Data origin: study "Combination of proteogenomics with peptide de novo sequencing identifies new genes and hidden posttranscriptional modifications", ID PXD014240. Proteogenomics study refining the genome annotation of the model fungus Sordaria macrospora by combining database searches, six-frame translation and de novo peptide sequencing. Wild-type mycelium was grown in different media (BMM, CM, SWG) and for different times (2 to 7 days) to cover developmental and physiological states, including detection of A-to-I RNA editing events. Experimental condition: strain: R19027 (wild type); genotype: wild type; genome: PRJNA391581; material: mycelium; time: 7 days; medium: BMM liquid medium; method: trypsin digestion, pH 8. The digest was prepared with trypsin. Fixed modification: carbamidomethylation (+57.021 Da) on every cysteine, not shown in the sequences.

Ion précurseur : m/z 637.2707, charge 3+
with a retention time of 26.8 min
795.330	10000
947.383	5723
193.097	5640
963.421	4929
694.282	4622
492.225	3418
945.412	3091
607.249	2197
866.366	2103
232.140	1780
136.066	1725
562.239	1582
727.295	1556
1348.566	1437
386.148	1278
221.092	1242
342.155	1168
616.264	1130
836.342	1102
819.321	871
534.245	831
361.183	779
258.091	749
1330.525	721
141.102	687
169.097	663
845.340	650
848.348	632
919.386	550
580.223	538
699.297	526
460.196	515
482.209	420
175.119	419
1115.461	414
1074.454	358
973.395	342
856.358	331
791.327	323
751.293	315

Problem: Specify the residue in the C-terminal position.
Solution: Arginine, symbol R.

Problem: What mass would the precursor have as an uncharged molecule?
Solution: By the relation M = (m/z − 1.00728) × 3, M is 1908.790 Da.

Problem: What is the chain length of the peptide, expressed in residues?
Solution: The peptide is 17 residues long.

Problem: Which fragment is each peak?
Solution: y1 +R (175.119), y2 +G (232.140), y3 +E (361.183), y4 +M (492.225), y5 +D (607.249), y6 +S (694.282), y7 +T (795.330), y8 +A (866.366), y9 +P (963.421), y9^2 (482.209), y12 +PCQ (1348.566), b2 +GY (221.092), b5 +FGH (562.239), b7 +PC (819.321), b8 +Q (947.383), y8-H2O (848.348), y9-H2O (945.412), y10-NH3 (1074.454), a2 (193.097), a5 (534.245), a7 (791.327), a8 (919.386), internal PA-CO (141.102), internal PA (169.097), internal PC (258.091), internal FGH (342.155), internal PCQ (386.148)

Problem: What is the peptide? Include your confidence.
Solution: GYFGHPCQPATSDMEGR (firm)